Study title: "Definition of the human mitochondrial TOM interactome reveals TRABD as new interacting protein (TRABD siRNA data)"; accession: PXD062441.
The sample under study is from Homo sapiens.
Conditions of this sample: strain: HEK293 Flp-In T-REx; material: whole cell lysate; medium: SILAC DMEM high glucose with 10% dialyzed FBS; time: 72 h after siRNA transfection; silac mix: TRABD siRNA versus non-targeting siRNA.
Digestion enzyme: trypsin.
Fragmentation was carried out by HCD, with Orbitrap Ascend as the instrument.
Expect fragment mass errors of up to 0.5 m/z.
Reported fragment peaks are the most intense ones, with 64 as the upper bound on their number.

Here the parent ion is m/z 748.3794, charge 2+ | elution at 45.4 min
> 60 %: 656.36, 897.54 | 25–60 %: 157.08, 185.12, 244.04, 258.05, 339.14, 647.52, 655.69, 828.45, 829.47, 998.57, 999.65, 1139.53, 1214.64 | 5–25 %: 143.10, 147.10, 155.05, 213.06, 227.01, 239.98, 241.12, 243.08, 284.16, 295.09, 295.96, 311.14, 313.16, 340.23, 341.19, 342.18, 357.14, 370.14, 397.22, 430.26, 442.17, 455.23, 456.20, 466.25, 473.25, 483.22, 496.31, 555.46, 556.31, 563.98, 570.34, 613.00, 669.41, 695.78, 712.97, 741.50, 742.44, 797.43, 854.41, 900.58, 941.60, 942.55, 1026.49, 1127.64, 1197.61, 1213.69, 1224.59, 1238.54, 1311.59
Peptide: EQVLEPMLNGTEK(+8.01) [99%]
Monoisotopic mass: 1494.7479 Da
Error: -2.5 ppm
Backbone bonds with an ion: 9 of 12
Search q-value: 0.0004
Protein: DNA topoisomerase 2-alpha (TOP2A, P11388)
Species: Homo sapiens
Order not fixed by the main ion series: E1-Q2, P6-M7, G10-T11
Fragment annotation: 897.54 is y8 | 339.14 is b3-H2O | 258.05 is b2 | 1139.53 is y10 | 357.14 is b3 | 1026.49 is y9 | 239.98 is b2-H2O | 556.31 is y5 | 284.16 is y2 | 669.41 is y6 | 1238.54 is y11 | 442.17 is y4 | 155.05 is y1 | 570.34 is y10^2+